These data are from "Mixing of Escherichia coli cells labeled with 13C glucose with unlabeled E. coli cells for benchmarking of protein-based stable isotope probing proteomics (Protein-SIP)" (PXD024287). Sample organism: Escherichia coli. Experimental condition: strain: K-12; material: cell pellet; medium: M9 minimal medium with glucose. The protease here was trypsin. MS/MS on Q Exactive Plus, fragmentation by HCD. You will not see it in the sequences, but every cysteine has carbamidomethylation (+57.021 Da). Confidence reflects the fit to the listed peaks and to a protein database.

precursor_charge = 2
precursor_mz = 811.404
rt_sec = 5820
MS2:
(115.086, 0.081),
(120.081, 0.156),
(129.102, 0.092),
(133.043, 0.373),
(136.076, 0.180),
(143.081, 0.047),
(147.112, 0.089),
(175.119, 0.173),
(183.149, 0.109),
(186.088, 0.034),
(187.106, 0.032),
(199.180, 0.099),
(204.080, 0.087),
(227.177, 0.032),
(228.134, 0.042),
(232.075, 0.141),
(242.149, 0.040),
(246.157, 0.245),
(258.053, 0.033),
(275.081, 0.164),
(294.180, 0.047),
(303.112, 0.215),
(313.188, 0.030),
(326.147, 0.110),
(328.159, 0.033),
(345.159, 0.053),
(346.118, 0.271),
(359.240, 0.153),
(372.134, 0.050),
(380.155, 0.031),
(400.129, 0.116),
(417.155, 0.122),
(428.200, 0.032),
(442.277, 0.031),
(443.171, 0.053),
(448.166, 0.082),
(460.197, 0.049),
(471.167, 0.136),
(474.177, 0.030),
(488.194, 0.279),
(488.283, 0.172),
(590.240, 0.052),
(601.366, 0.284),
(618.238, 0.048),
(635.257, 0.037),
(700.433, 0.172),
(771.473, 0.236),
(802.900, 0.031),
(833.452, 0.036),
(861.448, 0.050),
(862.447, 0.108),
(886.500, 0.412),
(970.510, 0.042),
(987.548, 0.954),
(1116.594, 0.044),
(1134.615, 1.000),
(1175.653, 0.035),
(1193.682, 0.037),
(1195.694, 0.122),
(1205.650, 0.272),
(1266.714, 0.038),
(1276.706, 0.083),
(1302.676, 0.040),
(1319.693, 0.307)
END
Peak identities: 175.119 [y1], 246.157 [y2], 359.240 [y3], 488.283 [y4], 601.366 [y5], 700.433 [y6], 771.473 [y7], 886.500 [y8], 987.548 [y9], 1134.615 [y10], 1205.650 [y11], 1319.693 [y12], 143.081 [b2], 303.112 [b3], 417.155 [b4], 488.194 [b5], 635.257 [b6], 1302.676 [y12-17], 400.129 [b4-17], 471.167 [b5-17], 618.238 [b6-17], 115.086 [a2], 460.197 [a5], 186.088 [internal NA], 204.080 [internal AC-28], 232.075 [internal AC], 275.081 [internal CN], 346.118 [internal ACN], 120.081 [Imm-F], 133.043 [Imm-C(cam)]
Call: AACNAFTDAVLEIAR (very high, 99%)
Mods: only the fixed ones; Intensity explained: 77%; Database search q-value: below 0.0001; Species: Escherichia coli; Order taken from the database: none